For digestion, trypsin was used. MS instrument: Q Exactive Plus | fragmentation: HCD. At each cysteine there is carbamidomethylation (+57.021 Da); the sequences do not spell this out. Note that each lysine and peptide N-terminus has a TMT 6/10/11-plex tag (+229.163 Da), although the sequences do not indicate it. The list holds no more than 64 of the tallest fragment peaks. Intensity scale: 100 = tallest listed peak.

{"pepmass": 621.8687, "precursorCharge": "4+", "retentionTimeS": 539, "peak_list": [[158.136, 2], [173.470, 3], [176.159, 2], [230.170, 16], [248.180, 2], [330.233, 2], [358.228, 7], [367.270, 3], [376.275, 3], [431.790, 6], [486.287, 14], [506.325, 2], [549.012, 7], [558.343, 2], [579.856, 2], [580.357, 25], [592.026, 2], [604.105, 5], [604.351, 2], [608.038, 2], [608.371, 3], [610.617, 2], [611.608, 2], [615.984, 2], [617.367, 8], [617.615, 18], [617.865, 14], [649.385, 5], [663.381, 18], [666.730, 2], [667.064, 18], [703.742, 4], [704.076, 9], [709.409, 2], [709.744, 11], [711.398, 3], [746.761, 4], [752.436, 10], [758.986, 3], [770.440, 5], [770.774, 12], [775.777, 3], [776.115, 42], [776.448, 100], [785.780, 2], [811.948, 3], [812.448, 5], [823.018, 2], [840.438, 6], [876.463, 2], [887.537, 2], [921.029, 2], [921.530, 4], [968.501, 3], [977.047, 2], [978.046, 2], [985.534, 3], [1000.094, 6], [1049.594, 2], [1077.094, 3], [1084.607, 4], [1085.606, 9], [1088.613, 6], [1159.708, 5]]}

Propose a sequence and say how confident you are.
QQPQEQKPAEEKK
Est. probability: 99%

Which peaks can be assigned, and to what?
whole tag 230.170, a1+ 330.233, b1+ 358.228, y2++ 367.270, y1+ 376.275, y3++ 431.790, b2+ 486.287, y7+++ 506.325, y8+++ 549.012, y6++ 580.357, y9+++ 592.026, parent-H2O++++ 617.367, parent-NH3++++ 617.615, parent-NH3++++ iso1 617.865, b7++ 663.381, y11+++ 667.064, y12+++ 709.744, b4+ 711.398, y7++ 758.986, b10++ 811.948, a5+ 812.448, y8++ 823.018, b5+ 840.438, b11++ 876.463, y9++ 887.537, b6+ 968.501, y11++ 1000.094, y6+ 1159.708